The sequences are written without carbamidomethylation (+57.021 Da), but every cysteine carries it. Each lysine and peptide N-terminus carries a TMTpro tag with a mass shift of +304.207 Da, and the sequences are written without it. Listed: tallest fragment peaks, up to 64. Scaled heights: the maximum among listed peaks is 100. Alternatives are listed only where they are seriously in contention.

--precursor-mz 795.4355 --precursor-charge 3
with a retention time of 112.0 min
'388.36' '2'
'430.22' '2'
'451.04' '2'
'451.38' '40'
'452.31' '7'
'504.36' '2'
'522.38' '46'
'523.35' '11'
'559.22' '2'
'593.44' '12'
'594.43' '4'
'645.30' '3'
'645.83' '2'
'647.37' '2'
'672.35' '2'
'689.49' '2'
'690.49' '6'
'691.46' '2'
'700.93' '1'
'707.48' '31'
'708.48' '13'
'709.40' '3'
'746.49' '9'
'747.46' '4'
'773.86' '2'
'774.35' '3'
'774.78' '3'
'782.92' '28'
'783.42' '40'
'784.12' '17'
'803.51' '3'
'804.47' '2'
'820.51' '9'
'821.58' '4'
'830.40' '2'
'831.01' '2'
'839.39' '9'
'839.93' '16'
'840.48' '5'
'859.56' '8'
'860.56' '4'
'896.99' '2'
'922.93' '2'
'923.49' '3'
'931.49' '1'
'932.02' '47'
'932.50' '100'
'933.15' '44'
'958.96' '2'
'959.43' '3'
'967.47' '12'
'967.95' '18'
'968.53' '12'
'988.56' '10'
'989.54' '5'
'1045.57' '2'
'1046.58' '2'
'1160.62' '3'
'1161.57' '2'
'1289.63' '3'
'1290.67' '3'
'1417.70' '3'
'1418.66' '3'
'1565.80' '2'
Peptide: AM(+15.99)LALFSNPNPAEAWK - 60%; or AM(+15.99)LALFSNPNPAEWAK - 30%
Two adjacent residues could be the other way round.
Precursor neutral mass: 2383.285 Da
Explained peaks for the first candidate:
'388.36' '2' n/a
'430.22' '2' n/a
'451.04' '2' n/a
'451.38' '40' y1
'452.31' '7' y1+i
'504.36' '2' n/a
'522.38' '46' n/a
'523.35' '11' n/a
'559.22' '2' n/a
'593.44' '12' n/a
'594.43' '4' n/a
'645.30' '3' n/a
'645.83' '2' n/a
'647.37' '2' n/a
'672.35' '2' n/a
'689.49' '2' n/a
'690.49' '6' n/a
'691.46' '2' n/a
'700.93' '1' n/a
'707.48' '31' b4
'708.48' '13' y3
'709.40' '3' n/a
'746.49' '9' n/a
'747.46' '4' n/a
'773.86' '2' n/a
'774.35' '3' n/a
'774.78' '3' n/a
'782.92' '28' y11(2+)
'783.42' '40' n/a
'784.12' '17' n/a
'803.51' '3' b5-NH3
'804.47' '2' b5-NH3+i
'820.51' '9' b5
'821.58' '4' b5+i
'830.40' '2' n/a
'831.01' '2' n/a
'839.39' '9' n/a
'839.93' '16' y12(2+)
'840.48' '5' n/a
'859.56' '8' n/a
'860.56' '4' n/a
'896.99' '2' n/a
'922.93' '2' n/a
'923.49' '3' n/a
'931.49' '1' n/a
'932.02' '47' n/a
'932.50' '100' n/a
'933.15' '44' n/a
'958.96' '2' n/a
'959.43' '3' n/a
'967.47' '12' n/a
'967.95' '18' b15(2+)
'968.53' '12' n/a
'988.56' '10' y6-NH3
'989.54' '5' y6-NH3+i
'1045.57' '2' n/a
'1046.58' '2' n/a
'1160.62' '3' n/a
'1161.57' '2' n/a
'1289.63' '3' n/a
'1290.67' '3' n/a
'1417.70' '3' y10
'1418.66' '3' y10+i
'1565.80' '2' n/a

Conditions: Material from Homo sapiens was analysed. Digest: trypsin. Spectra were acquired by CID fragmentation. Low-resolution MS/MS; allow 0.5 m/z on fragment masses.